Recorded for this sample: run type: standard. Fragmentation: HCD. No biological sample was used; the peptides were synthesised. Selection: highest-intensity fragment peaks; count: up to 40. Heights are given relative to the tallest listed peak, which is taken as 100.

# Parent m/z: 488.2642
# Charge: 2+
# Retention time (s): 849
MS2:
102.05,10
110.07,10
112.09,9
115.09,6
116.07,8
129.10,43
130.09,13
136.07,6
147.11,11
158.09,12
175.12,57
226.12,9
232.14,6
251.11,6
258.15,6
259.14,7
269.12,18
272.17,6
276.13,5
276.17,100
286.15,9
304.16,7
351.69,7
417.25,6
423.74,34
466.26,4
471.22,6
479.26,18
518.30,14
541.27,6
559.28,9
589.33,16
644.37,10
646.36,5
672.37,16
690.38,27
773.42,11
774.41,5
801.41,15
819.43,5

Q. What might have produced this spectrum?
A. ERTATLER - 99%

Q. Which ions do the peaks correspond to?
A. 175.12 is y1; 304.16 is y2; 417.25 is y3; 518.30 is y4; 589.33 is y5; 690.38 is y6; 423.74 is y7^2+; 286.15 is b2; 559.28 is b5; 672.37 is b6; 801.41 is b7; 158.09 is y1-17; 269.12 is b2-17; 541.27 is b5-18; 102.05 is a1; 644.37 is a6; 773.42 is a7; 479.26 is parent-18^2+; 112.09 is imm(R-17)

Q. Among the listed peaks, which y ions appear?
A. y1, y2, y3, y4, y5, y6 and y7.

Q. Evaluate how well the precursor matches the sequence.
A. By calculation the m/z is 488.2645, which means an error of -0.7 ppm.

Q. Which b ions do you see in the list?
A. b2, b5, b6 and b7.

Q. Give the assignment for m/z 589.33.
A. That's y5 at m/z 589.33, in other words the last 5 residues (ATLER), charge 1+.